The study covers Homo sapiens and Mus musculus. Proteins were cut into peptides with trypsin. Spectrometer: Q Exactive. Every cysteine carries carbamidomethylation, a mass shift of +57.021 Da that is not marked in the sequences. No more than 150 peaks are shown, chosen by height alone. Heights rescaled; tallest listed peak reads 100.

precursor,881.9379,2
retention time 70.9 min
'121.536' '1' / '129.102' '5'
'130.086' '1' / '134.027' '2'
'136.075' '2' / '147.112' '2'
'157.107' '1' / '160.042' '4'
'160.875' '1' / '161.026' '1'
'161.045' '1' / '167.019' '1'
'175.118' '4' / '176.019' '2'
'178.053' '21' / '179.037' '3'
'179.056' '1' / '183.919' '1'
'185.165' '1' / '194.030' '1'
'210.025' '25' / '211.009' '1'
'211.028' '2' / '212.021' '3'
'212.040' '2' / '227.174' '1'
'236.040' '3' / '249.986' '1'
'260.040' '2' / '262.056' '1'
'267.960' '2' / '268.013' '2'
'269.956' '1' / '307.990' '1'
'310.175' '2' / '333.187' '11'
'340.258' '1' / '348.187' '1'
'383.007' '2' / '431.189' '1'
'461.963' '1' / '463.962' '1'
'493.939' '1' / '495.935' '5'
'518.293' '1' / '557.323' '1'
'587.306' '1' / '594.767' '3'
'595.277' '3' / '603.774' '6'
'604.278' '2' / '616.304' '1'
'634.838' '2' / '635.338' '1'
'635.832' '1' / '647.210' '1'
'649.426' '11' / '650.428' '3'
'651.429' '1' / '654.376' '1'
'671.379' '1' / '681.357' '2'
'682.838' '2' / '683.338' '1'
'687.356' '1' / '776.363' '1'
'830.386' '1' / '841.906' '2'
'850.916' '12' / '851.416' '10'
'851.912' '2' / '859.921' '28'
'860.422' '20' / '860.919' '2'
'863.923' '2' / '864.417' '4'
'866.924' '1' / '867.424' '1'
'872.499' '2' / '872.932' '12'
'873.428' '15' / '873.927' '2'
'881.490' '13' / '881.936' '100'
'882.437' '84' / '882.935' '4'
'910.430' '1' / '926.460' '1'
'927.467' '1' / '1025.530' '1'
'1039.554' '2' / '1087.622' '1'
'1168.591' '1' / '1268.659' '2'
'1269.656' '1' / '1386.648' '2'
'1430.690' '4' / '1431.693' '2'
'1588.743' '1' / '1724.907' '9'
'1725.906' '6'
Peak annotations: nothing assigned
Proposed sequence: unidentified